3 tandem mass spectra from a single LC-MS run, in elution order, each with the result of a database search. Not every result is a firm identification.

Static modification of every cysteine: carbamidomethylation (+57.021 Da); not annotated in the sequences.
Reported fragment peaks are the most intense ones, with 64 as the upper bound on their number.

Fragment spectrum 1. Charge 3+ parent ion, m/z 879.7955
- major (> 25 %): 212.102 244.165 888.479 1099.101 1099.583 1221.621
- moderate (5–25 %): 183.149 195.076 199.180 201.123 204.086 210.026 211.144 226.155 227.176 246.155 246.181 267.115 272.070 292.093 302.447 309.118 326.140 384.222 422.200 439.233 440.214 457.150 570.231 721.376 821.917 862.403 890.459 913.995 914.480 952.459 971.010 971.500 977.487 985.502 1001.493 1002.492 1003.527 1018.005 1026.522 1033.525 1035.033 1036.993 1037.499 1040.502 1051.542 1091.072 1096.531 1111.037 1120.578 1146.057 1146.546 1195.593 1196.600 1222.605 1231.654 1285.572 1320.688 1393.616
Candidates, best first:
- NPNLPPETVDSLKN[+0.9840]ILTSNNIDVK via the M+1 peak (prob. 80%)
Fragment annotation:
195.076,b2-NH3
212.102,b2
246.181,y2
309.118,b3-NH3
326.140,b3
422.200,b4-NH3
439.233,b4
890.459,y8
1003.527,y9
1091.072,y20-NH3^2
1099.583,y20^2
1146.546,b11-H2O
1231.654,y11

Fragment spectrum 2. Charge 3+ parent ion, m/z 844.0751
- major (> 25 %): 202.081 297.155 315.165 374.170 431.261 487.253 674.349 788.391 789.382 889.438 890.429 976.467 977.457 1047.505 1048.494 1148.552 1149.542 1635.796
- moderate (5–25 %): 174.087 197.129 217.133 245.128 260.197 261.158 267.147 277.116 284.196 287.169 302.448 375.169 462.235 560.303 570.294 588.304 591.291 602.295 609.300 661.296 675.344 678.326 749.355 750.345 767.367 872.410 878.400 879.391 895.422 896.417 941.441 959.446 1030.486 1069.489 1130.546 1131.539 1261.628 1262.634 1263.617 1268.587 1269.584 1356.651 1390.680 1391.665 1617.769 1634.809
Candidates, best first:
- NSLFFSAQ[+0.9840]PFEITASTNNEGNLK (prob. 95%)
Molecular formula: C112H168N28O39; From protein: Apolipoprotein B-100 (APOB, P04114)
Fragment annotation:
174.087,a2
202.081,b2
217.133,int PF-CO
245.128,int PF
260.197,y2
261.158,int LF
277.116,int FE
287.169,a3
297.155,b3-H2O
315.165,b3
374.170,int Q[+0.9840]PF
431.261,y4
462.235,b4
487.253,int PFEI
560.303,y5
588.304,int PFEIT
591.291,b5-H2O
609.300,b5
674.349,y6
678.326,b6-H2O
749.355,b7-H2O
750.345,b7-NH3
767.367,b7
788.391,y7
872.410,y8-NH3
878.400,b8-H2O
879.391,b8-NH3
889.438,y8
896.417,b8
959.446,y9-NH3
976.467,y9
1030.486,y10-NH3
1047.505,y10
1130.546,y11-H2O
1131.539,y11-NH3
1148.552,y11
1261.628,y12
1262.634,y12 isotope
1269.584,b11
1390.680,y13
1617.769,y15-NH3
1634.809,y15

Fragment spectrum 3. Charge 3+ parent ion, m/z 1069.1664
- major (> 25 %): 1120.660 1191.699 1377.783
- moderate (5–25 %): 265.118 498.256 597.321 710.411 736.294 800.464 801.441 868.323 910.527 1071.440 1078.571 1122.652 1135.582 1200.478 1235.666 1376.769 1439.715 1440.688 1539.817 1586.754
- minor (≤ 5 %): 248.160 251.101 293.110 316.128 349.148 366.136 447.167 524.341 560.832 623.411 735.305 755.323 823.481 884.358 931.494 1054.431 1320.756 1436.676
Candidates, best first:
- EYAN[+0.9840]QFMWEYSTNYGQAPLSLLVSYTK via the M+1 peak (prob. 70%)
- EYANQFMWEYSTNYGQ[+0.9840]APLSLLVSYTK via the M+1 peak (prob. 10%)
Fragment annotation (first sequence):
248.160,y2
251.101,int YS
265.118,a2
293.110,b2
316.128,int WE
349.148,int YGQ
447.167,int MWE
498.256,y4
524.341,int PLSLL
560.832,y10^2
597.321,y5
623.411,int PLSLLV
710.411,y6
736.294,b6-H2O
823.481,y7
868.323,b7-NH3
910.527,y8
1071.440,b8
1120.660,y10
1191.699,y11
1200.478,b9
1376.769,y13
1377.783,y13 isotope
1539.817,y14

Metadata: Biological source: Homo sapiens. Plasma proteomics of biologic-naive axial spondyloarthritis patients before and during treatment with the TNF inhibitor adalimumab, sampled at baseline, day 3-5, week 2 and week 14. Patients were classified as responders or non-responders by ASAS20 at week 14 to find markers of treatment effect and response. Sample conditions: material: depleted plasma; time: baseline; treatment: none (pre-treatment); clinical group: axial spondyloarthritis, responder. Digestion of the proteins employed trypsin. Recorded on Q Exactive HF.